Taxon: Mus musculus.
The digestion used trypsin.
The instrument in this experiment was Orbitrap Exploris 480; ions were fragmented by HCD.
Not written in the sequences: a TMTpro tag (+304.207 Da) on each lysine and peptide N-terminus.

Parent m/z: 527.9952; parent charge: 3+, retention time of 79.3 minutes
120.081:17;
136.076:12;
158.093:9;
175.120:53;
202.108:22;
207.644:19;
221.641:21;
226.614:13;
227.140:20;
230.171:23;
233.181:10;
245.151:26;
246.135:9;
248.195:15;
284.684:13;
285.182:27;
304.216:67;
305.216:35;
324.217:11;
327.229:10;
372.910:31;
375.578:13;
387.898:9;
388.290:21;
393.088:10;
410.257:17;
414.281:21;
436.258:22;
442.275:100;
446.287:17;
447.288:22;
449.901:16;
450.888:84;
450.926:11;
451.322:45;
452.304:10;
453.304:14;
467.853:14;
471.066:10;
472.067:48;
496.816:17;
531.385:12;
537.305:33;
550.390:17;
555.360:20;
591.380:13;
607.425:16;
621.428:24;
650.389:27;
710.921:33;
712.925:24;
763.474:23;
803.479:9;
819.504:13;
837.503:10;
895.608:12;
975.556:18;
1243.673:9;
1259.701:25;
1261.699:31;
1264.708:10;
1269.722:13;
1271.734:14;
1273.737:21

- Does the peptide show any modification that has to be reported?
  Negative.

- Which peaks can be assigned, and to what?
  y1: 175.120
y2: 607.425
y2^2: 304.216
y4: 819.504
y4^2: 410.257
b1: 436.258
b2: 537.305
b3: 650.389
b4: 763.474
b6: 975.556
y1-17: 158.093
intact tag: 305.216

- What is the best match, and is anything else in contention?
  * MTILPDKR (confidence 0.99)

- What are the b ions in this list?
  b1, b2, b3, b4 and b6.

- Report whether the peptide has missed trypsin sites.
  1 altogether: after K7.